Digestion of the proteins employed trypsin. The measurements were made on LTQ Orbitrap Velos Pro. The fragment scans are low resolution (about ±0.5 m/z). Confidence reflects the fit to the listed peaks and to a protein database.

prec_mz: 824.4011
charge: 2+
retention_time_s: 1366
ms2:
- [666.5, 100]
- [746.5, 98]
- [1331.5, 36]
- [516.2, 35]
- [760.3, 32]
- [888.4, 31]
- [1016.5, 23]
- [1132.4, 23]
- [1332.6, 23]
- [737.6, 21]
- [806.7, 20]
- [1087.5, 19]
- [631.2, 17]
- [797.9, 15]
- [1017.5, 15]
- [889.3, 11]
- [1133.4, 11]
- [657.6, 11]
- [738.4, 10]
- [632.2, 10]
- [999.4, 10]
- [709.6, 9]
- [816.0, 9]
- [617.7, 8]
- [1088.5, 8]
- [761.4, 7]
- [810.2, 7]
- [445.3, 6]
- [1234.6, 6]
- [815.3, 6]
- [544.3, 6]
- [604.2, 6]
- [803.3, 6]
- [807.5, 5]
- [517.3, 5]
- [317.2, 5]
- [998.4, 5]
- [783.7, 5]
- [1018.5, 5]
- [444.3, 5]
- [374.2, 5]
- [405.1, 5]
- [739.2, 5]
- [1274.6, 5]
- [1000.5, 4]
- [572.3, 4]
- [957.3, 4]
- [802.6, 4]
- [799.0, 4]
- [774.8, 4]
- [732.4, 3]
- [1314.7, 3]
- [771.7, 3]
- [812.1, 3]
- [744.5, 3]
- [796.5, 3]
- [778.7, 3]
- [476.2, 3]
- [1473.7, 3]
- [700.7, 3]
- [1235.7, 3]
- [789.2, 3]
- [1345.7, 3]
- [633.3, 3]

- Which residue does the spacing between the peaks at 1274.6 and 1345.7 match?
  A difference of 71.1 is observed; it matches alanine (A), residue mass 71.0.

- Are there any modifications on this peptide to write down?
  Yes - carbamidomethylation on C3.

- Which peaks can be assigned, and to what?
  374.2 -> y3; 445.3 -> y4; 516.2 -> y5; 631.2 -> y6; 760.3 -> y7; 888.4 -> y8; 1016.5 -> y9; 1087.5 -> y10; 1234.6 -> y11; 1331.5 -> y12; 666.5 -> y12(2+); 746.5 -> y13(2+); 317.2 -> b3; 1132.4 -> b10; 1274.6 -> b12; 1345.7 -> b13; 998.4 -> y9-H2O; 1314.7 -> y12-NH3; 604.2 -> a6; 999.4 -> b9-H2O or y9-NH3; 517.3 -> y5 isotope; 761.4 -> y7 isotope; 889.3 -> y8 isotope; 1088.5 -> y10 isotope; 1133.4 -> b10 isotope; 1235.7 -> y11 isotope; 1332.6 -> y12 isotope

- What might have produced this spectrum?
  GVC(+57.02)PFAQKEDAAAQR - very high

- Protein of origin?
  Probable lipoprotein aminopeptidase LpqL (lpqL, P96264), residues 175 to 189.